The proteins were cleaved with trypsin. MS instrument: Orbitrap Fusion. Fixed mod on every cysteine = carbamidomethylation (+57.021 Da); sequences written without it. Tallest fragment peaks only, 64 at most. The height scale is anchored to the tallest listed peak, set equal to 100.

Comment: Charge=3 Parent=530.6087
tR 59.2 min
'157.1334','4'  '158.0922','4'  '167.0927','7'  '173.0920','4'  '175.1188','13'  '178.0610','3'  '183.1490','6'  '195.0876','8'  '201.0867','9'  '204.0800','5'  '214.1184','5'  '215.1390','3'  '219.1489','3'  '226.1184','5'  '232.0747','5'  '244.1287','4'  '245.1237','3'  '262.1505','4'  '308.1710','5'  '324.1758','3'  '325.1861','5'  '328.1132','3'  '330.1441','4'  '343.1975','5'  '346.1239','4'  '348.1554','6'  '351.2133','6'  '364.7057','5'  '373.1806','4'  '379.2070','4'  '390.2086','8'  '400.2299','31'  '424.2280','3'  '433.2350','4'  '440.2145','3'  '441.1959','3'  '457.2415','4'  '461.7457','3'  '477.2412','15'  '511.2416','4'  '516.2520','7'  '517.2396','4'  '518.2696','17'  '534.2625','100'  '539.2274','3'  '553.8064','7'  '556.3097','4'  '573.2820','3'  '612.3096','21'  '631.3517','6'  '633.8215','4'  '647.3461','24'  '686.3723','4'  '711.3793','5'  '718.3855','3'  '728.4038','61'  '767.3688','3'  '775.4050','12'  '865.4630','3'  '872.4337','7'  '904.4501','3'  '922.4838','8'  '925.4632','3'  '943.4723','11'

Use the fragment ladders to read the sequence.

The precursor is at m/z 530.6087, its charge is 3+, and its neutral mass is 1588.804 Da.

Stepping through the y ions from the C-terminus, beginning from water plus a proton (19.018):
y1 175.1188: +156.1010 = R
y2 262.1505: +87.0317 = S
y3 390.2086: +128.0581 = Q
y4 477.2412: +87.0326 = S
y5 534.2625: +57.0213 = G
y6 647.3461: +113.0836 = L/I
y7 718.3855: +71.0394 = A
y8 775.4050: +57.0195 = G
y9 904.4501: +129.0451 = E
Spacing between the final y ion and MH+: 685.36 = a gap, left open

b ladder from the N-terminus, baseline proton = 1.007:
b(n) 343.1975: +342.1902 = a gap, perhaps R + W
b(n) 573.2820: +230.0845 = a gap, perhaps E + T
b(n) 686.3723: +113.0903 = L/I
b(n) 872.4337: +186.0614 = a gap, perhaps W, or A + D, or E + G
b(n) 943.4723: +71.0386 = A

These singly charged ions give only part of the sequence: [342.1902 Da][230.0845 Da]LEGALGSQSR. L is written for L/I.

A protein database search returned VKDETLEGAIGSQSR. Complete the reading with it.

- VKD: calculated 342.190, observed 342.1902
- ET: calculated 230.090, observed 230.0845
Its calculated mass is 1588.806 Da, and the precursor gives 1588.804.

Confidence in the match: high, 99%
Assignments: y(1) (175.1188), y(2) (262.1505), y(3) (390.2086), y(4) (477.2412), y(5) (534.2625), y(6) (647.3461), y(6)++ (324.1758), y(7) (718.3855), y(8) (775.4050), y(9) (904.4501), b(3) (343.1975), b(5) (573.2820), b(6) (686.3723), b(8) (872.4337), b(9) (943.4723), y(1)-NH3 (158.0922), y(2)-NH3 (245.1237), y(3)-NH3 (373.1806), y(5)-H2O (516.2520), y(5)-NH3 (517.2396), b(3)-H2O (325.1861), b(9)-H2O (925.4632), TL internal (215.1390), DET-H2O internal (328.1132), DET internal (346.1239)
Likely co-fragmented peptide: DKVNVNGGACALGHPIGASGAR, 4+, precursor 531.02. Ions: b(2) (244.1287), b(4) (457.2415), y(6) (518.2696), b(5) (556.3097), y(7) (631.3517), y(8) (728.4038), y(9) (865.4630), y(10) (922.4838)